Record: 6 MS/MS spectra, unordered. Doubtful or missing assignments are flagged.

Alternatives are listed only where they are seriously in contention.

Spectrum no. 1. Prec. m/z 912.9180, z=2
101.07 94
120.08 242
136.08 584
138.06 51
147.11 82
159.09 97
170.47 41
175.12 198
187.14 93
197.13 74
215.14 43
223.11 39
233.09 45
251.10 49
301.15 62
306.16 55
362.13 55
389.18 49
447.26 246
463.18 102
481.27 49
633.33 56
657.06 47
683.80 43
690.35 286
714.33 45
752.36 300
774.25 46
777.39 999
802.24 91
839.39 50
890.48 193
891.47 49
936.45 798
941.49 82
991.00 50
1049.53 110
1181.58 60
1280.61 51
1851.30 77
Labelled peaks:
mz,ion
147.11,y1
752.36,y6
839.39,y7
936.45,y8
1049.53,y9
251.10,b2
389.18,y3-H2O
714.33,y12-NH3^2+
233.09,b2-H2O
362.13,b3-H2O
463.18,b4-H2O
223.11,a2
120.08,Imm-F
136.08,Imm-Y
Peptide matches:
  YSETYMLPSPFTEMK with an M+1 precursor (0.90)

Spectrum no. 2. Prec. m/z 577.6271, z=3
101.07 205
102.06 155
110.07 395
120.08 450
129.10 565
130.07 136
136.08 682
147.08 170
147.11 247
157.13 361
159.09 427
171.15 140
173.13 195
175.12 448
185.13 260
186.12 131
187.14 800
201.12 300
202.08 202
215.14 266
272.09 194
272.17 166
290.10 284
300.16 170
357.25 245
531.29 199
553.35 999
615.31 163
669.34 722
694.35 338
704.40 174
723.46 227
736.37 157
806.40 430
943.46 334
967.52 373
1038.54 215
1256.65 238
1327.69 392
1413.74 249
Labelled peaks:
mz,ion
175.12,y1
669.34,y5
806.40,y6
943.46,y7
1256.65,y10
1327.69,y11
290.10,b3
1038.54,y8-H2O
272.09,b3-H2O
147.08,a2
300.16,int DLA
110.07,Imm-H
120.08,Imm-F
136.08,Imm-Y
Peptide matches:
  SSDLATVLHHPFSYR with an M+1 precursor (0.99)

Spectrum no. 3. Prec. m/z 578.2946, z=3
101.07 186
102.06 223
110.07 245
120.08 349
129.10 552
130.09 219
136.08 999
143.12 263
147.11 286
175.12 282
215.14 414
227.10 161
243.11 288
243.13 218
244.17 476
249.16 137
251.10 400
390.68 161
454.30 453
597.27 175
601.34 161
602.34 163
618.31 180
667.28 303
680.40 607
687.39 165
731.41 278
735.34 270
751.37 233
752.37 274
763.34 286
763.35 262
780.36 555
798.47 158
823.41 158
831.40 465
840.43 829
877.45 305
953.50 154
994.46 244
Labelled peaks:
mz,ion
147.11,y1
244.17,y2
454.30,y4
680.40,y6
840.43,y7
953.50,y8
667.28,b6
780.36,b7
390.68,b7^2+
129.10,y1-H2O
130.09,y1-NH3
823.41,y7-NH3
763.34,b7-NH3
752.37,a7
102.06,Imm-E
110.07,Imm-H
Peptide matches:
  (+27.99)-HKDSGNIIC(+57.02)PEPLPK (0.40)
  HKDS(+27.99)GNIIC(+57.02)PEPLPK (0.25)
  HK(+27.99)DSGNIIC(+57.02)PEPLPK (0.20)
The doubt is over which residue is modified.

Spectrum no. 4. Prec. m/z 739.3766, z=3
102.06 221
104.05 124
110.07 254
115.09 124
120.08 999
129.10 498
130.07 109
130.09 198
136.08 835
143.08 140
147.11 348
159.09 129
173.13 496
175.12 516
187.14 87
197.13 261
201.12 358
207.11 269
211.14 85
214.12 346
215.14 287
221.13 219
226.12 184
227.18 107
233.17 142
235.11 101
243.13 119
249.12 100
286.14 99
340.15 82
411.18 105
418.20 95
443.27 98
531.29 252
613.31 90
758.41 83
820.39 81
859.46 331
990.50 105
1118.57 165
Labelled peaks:
mz,ion
175.12,y1
418.20,y3
531.29,y4
758.41,y6
859.46,y7
990.50,y8
1118.57,y9
249.12,b2
613.31,b6-H2O
221.13,a2
102.06,Imm-E
104.05,Imm-M
120.08,Imm-F
Peptide matches:
  TFN(+0.98)GPLPQLQQMTNLLENR with an M+1 precursor (0.80)

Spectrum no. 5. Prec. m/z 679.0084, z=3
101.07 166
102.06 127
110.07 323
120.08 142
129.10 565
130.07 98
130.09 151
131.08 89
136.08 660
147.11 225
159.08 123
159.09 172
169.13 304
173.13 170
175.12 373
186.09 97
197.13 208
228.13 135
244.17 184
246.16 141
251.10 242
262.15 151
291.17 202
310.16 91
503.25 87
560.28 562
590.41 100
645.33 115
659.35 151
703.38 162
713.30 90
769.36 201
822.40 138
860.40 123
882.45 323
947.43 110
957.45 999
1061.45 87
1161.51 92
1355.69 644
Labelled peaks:
mz,ion
147.11,y1
860.40,y8
957.45,y9
769.36,b8
882.45,b9
129.10,y1-H2O
130.09,y1-NH3
102.06,Imm-E
Peptide matches:
  RPAN(+0.98)GNSALPVPPAEEGTEK (0.35)
  RPANGN(+0.98)SALPVPPAEEGTEK (0.05)
The doubt is over which residue is modified.

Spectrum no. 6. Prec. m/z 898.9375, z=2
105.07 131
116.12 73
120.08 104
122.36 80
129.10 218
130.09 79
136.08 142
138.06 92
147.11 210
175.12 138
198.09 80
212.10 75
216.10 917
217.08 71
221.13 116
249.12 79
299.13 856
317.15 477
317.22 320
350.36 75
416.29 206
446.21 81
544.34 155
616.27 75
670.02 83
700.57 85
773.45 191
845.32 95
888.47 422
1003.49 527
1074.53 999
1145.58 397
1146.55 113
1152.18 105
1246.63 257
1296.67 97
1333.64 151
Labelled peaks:
mz,ion
147.11,y1
317.22,y3
416.29,y4
544.34,y5
773.45,y7
888.47,y8
1003.49,y9
1074.53,y10
1145.58,y11
1246.63,y12
1333.64,y13
216.10,b2
317.15,b3
129.10,y1-H2O
130.09,y1-NH3
198.09,b2-H2O
299.13,b3-H2O
446.21,b4-H2O
221.13,int TF-CO
249.12,int TF
120.08,Imm-F
Peptide matches:
  SQTFSTAADN(+0.98)QTQVGIK (0.98)

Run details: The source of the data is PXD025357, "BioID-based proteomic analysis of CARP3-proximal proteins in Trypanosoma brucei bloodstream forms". The specimen is from Trypanosoma brucei. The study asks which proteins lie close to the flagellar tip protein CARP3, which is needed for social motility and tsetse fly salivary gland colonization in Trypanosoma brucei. Enzyme: trypsin. MS/MS acquired on Q Exactive. Fragments with a clear isotope pattern were recalculated as singly charged ions.